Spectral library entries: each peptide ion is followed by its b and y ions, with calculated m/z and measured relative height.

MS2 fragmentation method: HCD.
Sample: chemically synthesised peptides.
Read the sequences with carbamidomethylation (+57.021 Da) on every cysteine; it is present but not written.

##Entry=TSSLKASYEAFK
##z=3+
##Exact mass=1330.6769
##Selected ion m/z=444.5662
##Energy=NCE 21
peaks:
572.306/999 (y10^2); 615.822/431 (y11^2); 189.087/194 (b2); 528.790/140 (y9^2); 815.393/90 (y7)
472.248/89 (y8^2); 147.113/46 (y1); 365.218/43 (y3); 494.261/40 (y4); 744.356/18 (y6)
943.488/18 (y8); 294.181/11 (y2)
$$$$

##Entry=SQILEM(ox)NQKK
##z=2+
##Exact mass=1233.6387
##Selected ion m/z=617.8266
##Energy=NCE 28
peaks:
216.098/999 (b2); 906.471/554 (y7); 1019.555/396 (y8); 329.182/370 (b3); 793.387/336 (y6)
510.281/305 (y8^2); 147.113/135 (y1); 664.345/116 (y5); 275.208/57 (y2); 442.266/53 (b4)
517.309/47 (y4); 574.311/41 (y9^2); 453.739/29 (y7^2); 571.309/25 (b5); 1088.541/24 (b9)
403.266/14 (y3)
$$$$

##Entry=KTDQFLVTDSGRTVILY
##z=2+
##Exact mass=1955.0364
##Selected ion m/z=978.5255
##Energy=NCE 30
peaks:
887.989/999 (b16^2); 831.446/953 (b15^2); 1124.595/835 (y10); 774.904/525 (b14^2); 908.520/509 (y8)
1223.663/481 (y11); 832.456/377 (b7); 1336.747/377 (y12); 733.388/348 (b6); 345.177/285 (b3)
1023.547/241 (y9); 1048.531/233 (b9); 620.304/164 (b5); 182.081/162 (y1); 1483.816/124 (y13)
295.165/110 (y2); 230.150/107 (b2); 821.488/102 (y7); 933.504/69 (b8); 725.370/68 (b13^2)
$$$$

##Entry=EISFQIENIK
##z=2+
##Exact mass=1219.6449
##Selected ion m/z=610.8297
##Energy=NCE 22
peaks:
978.525/999 (y8); 616.366/618 (y5); 744.425/537 (y6); 503.282/492 (y4); 243.134/394 (b2)
489.766/267 (y8^2); 891.493/239 (y7); 147.113/232 (y1); 374.240/223 (y3); 446.250/172 (y7^2)
260.197/128 (y2); 330.166/88 (b3); 605.293/72 (b5); 372.716/57 (y6^2); 1074.547/47 (b9)
718.377/41 (b6); 546.308/35 (y9^2); 847.420/31 (b7); 477.234/23 (b4); 1091.609/7 (y9)
$$$$

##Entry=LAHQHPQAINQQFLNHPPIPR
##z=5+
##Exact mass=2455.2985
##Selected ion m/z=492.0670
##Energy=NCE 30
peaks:
579.361/999 (y5); 545.811/580 (y9^2); 555.794/440 (b10^2); 472.277/366 (y8^2); 290.184/271 (y5^2)
619.823/264 (b11^2); 482.309/207 (y4); 498.772/163 (b9^2); 358.714/161 (y6^2); 415.735/149 (y7^2)
272.172/124 (y2); 456.237/102 (b12^3); 683.852/96 (b12^2); 684.358/74 (b6); 413.551/74 (b11^3)
716.420/65 (y6); 175.119/59 (y1); 185.128/58 (b2); 830.463/57 (y7); 587.305/45 (b5)
609.841/41 (y10^2); 385.256/36 (y3); 406.712/34 (b7^2); 370.865/33 (b10^3); 241.658/21 (y4^2)
$$$$

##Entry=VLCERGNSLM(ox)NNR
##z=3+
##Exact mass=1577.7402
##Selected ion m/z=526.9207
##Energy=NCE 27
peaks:
683.801/999 (y11^2); 740.343/290 (y12^2); 603.786/108 (y10^2); 213.160/106 (b2); 550.240/82 (y4)
916.431/27 (b8); 403.205/25 (y3); 663.324/19 (y5); 539.265/18 (y9^2); 458.719/17 (b8^2)
332.166/17 (y5^2); 373.190/10 (b3); 175.119/9 (y1); 415.203/6 (b7^2); 275.624/5 (y4^2)
$$$$